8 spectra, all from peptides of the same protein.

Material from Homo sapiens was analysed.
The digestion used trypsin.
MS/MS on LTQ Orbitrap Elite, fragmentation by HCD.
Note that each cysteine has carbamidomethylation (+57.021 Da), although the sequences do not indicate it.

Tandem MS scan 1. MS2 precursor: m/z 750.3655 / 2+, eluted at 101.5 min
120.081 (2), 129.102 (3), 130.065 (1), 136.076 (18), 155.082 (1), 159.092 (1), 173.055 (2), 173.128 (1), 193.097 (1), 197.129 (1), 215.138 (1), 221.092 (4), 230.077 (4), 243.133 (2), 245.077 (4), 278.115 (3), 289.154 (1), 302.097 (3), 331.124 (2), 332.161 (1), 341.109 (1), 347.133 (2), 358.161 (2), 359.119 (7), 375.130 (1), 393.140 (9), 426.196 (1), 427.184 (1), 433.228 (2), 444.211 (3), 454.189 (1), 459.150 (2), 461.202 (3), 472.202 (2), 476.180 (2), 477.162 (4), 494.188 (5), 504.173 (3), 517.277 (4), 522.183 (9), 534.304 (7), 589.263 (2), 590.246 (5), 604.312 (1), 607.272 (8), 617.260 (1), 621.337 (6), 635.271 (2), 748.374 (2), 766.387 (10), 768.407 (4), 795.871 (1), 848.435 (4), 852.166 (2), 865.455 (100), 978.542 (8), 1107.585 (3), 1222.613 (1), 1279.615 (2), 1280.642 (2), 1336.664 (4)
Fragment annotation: 120.081 Imm-F, 136.076 Imm-Y, 173.055 int(GD), 193.097 a2, 215.138 int(EI-CO), 221.092 b2, 230.077 int(GGD), 243.133 int(EI), 245.077 int(DE), 278.115 b3, 302.097 int(GDE), 332.161 int(PFS), 358.161 int(DEI), 359.119 int(GGDE), 375.130 b4-H2O, 393.140 b4, 433.228 y7++, 494.188 a5, 504.173 b5-H2O, 517.277 y4-NH3, 522.183 b5, 534.304 y4, 604.312 y5-NH3, 607.272 a6, 617.260 b6-H2O, 621.337 y5, 635.271 b6, 748.374 int(PFSPYR), 768.407 y6, 848.435 y7-NH3, 865.455 y7, 978.542 y8, 1107.585 y9, 1222.613 y10, 1279.615 y11, 1336.664 y12
Likeliest peptide: YGGDEIPFSPYRV
Estimated probability: 0.99

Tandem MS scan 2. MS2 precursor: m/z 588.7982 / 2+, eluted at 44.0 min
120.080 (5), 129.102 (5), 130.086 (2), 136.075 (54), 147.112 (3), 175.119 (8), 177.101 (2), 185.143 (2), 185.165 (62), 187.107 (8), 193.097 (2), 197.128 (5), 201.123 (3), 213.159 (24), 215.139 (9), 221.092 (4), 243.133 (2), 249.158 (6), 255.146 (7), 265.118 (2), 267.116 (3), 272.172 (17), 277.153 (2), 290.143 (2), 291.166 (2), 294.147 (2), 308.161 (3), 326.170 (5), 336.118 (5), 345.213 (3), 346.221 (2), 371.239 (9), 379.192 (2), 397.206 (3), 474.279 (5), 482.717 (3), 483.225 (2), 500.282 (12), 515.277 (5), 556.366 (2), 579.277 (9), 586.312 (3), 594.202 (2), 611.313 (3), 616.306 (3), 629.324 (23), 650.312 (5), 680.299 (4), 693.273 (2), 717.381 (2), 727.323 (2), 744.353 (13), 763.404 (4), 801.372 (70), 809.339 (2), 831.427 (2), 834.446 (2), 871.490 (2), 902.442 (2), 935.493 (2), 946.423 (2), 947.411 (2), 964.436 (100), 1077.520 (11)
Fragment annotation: 136.075 Imm-Y, 175.119 y1, 185.165 a2, 193.097 int(YG-CO), 197.128 int(VP), 213.159 b2, 221.092 int(YG), 249.158 int(LY-CO), 255.146 y2-NH3, 272.172 y2, 277.153 int(LY), 308.161 int(EVP-H2O), 326.170 int(EVP), 336.118 int(YGD), 371.239 y3, 482.717 y8++, 500.282 y4, 611.313 y5-H2O, 629.324 y5, 727.323 y6-NH3, 744.353 y6, 801.372 y7, 946.423 y8-H2O, 947.411 y8-NH3, 964.436 y8, 1077.520 y9
Likeliest peptide: VLYGDEEVPR
Estimated probability: 0.99

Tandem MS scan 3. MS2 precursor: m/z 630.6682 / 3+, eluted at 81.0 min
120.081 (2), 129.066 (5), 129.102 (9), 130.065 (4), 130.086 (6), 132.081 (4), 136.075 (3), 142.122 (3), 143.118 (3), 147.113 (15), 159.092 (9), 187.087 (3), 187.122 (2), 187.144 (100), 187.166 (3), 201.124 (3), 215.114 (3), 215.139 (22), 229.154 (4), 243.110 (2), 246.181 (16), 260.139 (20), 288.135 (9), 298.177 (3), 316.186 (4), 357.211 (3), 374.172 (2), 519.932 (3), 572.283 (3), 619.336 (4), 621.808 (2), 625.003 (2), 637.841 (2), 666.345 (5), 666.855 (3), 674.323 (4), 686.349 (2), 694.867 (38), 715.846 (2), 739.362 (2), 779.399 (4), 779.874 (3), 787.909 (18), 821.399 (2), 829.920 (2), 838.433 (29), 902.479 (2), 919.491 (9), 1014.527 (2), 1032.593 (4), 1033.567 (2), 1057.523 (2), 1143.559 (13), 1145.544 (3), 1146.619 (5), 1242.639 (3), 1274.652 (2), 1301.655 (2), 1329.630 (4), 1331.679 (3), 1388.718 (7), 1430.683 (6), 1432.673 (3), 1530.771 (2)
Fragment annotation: 120.081 Imm-F, 129.102 y1-H2O, 130.086 y1-NH3, 147.113 y1, 159.092 Imm-W, 187.144 a2, 215.114 int(QN-CO), 215.139 b2, 229.154 y2-NH3, 243.110 int(QN), 246.181 y2, 260.139 int(TW-CO), 288.135 int(TW), 298.177 b3-H2O, 316.186 b3, 357.211 y3-H2O, 374.172 int(PFE), 619.336 y5, 625.003 precursor-NH3+++, 637.841 y11++, 666.345 y12++, 686.349 y13-NH3++, 694.867 y13++, 779.399 y14-NH3++, 787.909 y14++, 829.920 y15-NH3++, 838.433 y15++, 902.479 y8-NH3, 919.491 y8, 1032.593 y9, 1146.619 y10, 1388.718 y13
Likeliest peptide: TITWGGQNIGRSPFEVK
Estimated probability: 0.99

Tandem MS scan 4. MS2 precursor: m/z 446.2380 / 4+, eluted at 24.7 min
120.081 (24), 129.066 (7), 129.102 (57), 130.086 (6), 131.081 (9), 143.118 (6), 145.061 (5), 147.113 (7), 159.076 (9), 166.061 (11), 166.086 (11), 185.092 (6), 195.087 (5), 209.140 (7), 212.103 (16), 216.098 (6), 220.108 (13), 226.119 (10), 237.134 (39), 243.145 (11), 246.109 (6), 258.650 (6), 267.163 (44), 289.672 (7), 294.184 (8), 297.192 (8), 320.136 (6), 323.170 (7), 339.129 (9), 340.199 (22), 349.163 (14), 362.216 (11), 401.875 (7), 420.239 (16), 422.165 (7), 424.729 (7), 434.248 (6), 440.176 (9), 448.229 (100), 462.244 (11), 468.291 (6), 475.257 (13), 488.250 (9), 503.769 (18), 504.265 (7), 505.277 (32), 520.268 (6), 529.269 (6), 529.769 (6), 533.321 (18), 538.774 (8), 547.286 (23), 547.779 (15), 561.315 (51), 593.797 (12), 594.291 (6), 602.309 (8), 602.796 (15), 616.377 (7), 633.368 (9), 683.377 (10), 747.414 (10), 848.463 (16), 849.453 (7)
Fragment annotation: 120.081 Imm-F, 131.081 int(GT-CO), 145.061 int(SG), 159.076 int(GT), 166.086 y1, 195.087 int(HG), 209.140 a2, 212.103 int(PN), 216.098 int(QS), 237.134 b2, 243.145 int(NK), 246.109 int(SGT), 294.184 y2, 340.199 int(NKP), 349.163 int(HGPG), 448.229 b5, 468.291 int(KPNK), 475.257 y8++, 488.250 y4-NH3, 503.769 y9++, 505.277 y4, 533.321 a6, 538.774 y10-NH3++, 547.286 y10++, 561.315 b6, 602.309 y11-H2O++, 602.796 y11-NH3++, 633.368 y5, 747.414 y6, 848.463 y7
Likeliest peptide: VHGPGIQSGTTNKPNKF
Estimated probability: 0.99

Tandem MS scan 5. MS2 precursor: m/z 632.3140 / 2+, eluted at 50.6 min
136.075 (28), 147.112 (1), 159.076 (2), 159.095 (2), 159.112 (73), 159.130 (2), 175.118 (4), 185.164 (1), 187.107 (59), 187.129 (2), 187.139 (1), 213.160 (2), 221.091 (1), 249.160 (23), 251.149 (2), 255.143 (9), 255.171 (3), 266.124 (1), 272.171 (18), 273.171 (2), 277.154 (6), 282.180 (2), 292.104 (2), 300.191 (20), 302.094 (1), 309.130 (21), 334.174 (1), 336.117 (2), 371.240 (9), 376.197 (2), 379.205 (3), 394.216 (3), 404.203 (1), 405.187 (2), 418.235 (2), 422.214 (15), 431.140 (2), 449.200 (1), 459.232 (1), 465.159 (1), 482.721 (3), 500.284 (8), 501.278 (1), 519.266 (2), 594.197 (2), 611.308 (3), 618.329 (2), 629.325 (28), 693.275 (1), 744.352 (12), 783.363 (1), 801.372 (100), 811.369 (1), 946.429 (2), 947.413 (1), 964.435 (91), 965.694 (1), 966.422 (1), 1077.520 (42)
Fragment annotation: 136.075 Imm-Y, 159.112 a2, 175.118 y1, 185.164 int(VL-CO), 187.107 b2, 213.160 int(VL), 221.091 int(YG), 249.160 int(LY-CO), 255.143 y2-NH3, 272.171 y2, 277.154 int(LY), 282.180 b3-H2O, 300.191 b3, 334.174 int(LYG), 336.117 int(YGD), 371.240 y3, 431.140 int(GDEE), 449.200 int(LYGD), 465.159 int(YGDE), 482.721 y8++, 500.284 y4, 611.308 y5-H2O, 629.325 y5, 744.352 y6, 783.363 y7-H2O, 801.372 y7, 946.429 y8-H2O, 947.413 y8-NH3, 964.435 y8, 1077.520 y9
Likeliest peptide: SVLYGDEEVPR
Estimated probability: 0.99

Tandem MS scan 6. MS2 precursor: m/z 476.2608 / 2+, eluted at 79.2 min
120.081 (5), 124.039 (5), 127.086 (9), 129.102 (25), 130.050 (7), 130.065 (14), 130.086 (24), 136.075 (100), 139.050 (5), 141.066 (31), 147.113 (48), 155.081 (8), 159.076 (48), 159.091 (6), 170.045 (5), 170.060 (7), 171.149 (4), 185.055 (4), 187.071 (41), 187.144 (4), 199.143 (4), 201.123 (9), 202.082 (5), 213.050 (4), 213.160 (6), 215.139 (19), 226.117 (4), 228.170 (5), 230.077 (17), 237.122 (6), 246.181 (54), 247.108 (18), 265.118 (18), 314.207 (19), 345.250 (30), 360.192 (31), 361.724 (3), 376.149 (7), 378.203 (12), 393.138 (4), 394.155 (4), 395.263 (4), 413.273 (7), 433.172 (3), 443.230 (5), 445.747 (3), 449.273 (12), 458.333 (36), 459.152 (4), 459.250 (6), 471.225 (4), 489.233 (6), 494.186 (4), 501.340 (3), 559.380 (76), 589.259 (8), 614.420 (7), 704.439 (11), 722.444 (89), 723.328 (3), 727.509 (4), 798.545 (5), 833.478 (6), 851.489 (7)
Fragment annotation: 129.102 y1-H2O, 130.086 y1-NH3, 136.075 Imm-Y, 147.113 y1, 171.149 int(VV-CO), 187.144 int(TL-CO), 199.143 int(VV), 202.082 a2, 213.160 int(LV), 215.139 int(TL), 228.170 y2-H2O, 230.077 b2, 237.122 int(YT-CO), 246.181 y2, 247.108 int(YT-H2O), 265.118 int(YT), 314.207 int(TLV), 345.250 y3, 360.192 int(YTL-H2O), 361.724 y6++, 378.203 int(YTL), 393.138 b3, 413.273 int(TLVV), 458.333 y4, 494.186 b4, 559.380 y5, 589.259 b5-H2O, 704.439 y6-H2O, 722.444 y6, 833.478 y7-H2O, 851.489 y7
Likeliest peptide: (+43.01)-GEYTLVVK
Estimated probability: 0.90

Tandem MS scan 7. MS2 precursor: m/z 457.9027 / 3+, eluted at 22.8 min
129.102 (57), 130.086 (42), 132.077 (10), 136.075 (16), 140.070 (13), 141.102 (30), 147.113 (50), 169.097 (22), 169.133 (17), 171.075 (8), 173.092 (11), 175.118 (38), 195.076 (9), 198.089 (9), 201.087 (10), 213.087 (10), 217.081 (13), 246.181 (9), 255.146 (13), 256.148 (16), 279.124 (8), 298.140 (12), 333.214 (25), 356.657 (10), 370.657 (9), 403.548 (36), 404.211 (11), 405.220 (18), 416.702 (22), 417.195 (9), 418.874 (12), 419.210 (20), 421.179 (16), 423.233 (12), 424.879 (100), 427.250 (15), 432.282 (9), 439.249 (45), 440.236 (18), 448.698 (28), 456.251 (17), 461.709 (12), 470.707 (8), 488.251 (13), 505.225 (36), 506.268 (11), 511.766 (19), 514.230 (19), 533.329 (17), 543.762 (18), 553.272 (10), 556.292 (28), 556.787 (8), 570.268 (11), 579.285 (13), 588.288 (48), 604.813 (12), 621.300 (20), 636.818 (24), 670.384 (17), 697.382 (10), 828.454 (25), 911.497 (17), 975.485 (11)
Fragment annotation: 129.102 y1-H2O, 130.086 y1-NH3, 147.113 y1, 169.133 a2, 246.181 y2, 298.140 int(PAE), 333.214 y3, 424.879 y12+++, 432.282 y4, 456.251 y9-CH4SO++, 461.709 b9-H2O++, 470.707 b9++, 488.251 y9++, 533.329 y5, 543.762 y10-H2O++, 556.292 y11-CH4SO++, 579.285 y11-H2O++, 588.288 y11++, 604.813 y12-CH4SO++, 636.818 y12++, 670.384 y6, 828.454 y8, 911.497 y9-CH4SO, 975.485 y9
Likeliest peptide: VPAEM(+15.99)GTHTVSVK
Estimated probability: 0.99

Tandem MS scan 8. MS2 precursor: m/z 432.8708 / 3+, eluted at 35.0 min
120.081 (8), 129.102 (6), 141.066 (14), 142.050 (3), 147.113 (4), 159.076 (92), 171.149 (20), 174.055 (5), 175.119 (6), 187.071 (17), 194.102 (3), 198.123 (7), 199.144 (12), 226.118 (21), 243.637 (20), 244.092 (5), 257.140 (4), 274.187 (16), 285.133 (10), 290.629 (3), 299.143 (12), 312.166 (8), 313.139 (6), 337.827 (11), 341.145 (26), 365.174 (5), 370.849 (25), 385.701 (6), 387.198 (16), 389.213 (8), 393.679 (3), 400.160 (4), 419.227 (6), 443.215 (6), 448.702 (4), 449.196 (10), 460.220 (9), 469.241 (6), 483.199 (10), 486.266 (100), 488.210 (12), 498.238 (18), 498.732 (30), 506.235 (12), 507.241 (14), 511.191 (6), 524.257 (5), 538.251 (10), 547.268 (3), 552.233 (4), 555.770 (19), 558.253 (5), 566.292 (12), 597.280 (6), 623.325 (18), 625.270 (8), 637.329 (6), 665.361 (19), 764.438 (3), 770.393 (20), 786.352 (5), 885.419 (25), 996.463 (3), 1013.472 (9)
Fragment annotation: 120.081 Imm-F, 159.076 a2, 187.071 b2, 198.123 int(PQ-CO), 226.118 int(PQ), 243.637 y4++, 244.092 int(QD), 257.140 int(FH-CO), 274.187 y2, 285.133 int(FH), 312.166 y5++, 341.145 int(PQD), 370.849 y9+++, 385.701 y6++, 389.213 y3, 400.160 int(DFH), 443.215 y7++, 469.241 y4-NH3, 486.266 y4, 488.210 int(PQDF), 498.238 y8-H2O++, 498.732 y8-NH3++, 507.241 y8++, 555.770 y9++, 623.325 y5, 625.270 int(PQDFH), 770.393 y6, 885.419 y7, 1013.472 y8
Likeliest peptide: DAPQDFHPDRV
Estimated probability: 0.99

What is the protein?
Filamin-A (FLNA, P21333).